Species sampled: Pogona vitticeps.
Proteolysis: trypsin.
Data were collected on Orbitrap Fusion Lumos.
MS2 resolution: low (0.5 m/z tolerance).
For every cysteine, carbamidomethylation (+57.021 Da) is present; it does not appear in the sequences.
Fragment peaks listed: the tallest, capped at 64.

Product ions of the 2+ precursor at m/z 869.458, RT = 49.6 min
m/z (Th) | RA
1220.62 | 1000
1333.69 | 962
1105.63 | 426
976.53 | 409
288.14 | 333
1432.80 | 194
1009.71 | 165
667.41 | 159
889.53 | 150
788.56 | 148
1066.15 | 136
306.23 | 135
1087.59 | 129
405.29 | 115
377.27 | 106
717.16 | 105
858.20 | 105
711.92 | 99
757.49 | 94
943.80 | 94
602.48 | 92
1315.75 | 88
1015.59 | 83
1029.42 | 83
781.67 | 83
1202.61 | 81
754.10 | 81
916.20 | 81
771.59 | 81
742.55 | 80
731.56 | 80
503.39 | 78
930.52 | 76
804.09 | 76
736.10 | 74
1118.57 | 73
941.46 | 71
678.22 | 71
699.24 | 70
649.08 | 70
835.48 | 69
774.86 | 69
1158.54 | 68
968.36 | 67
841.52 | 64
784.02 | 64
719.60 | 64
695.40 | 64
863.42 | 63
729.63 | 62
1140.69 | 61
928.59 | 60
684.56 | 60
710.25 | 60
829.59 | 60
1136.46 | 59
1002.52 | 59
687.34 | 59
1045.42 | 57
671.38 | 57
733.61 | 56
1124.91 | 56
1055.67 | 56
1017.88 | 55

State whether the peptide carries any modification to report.
The answer is no.

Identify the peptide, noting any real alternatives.
GTFVIDESTGEVKVTR [high, 99%]

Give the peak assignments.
[(288.14, "b3-H2O"), (306.23, "b3"), (377.27, "a4"), (405.29, "b4"), (503.39, "y4"), (602.48, "y5"), (667.41, "y12 2+"), (717.16, "y13 2+"), (731.56, "y6"), (781.67, "y14-H2O 2+"), (788.56, "y7"), (889.53, "y8"), (976.53, "y9"), (1087.59, "y10-H2O"), (1105.63, "y10"), (1118.57, "b11-H2O"), (1136.46, "b11"), (1202.61, "y11-H2O"), (1220.62, "y11"), (1315.75, "y12-H2O"), (1333.69, "y12"), (1432.80, "y13")]

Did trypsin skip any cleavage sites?
Missed cleavages: 1; C-terminal to K13.

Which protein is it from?
Cadherin-13 (CDH13, A0A6J0UAB1), residues 187 to 202.

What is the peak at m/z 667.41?
m/z 667.41 represents y12 2+, namely the last 12 residues (IDESTGEVKVTR), charge 2+.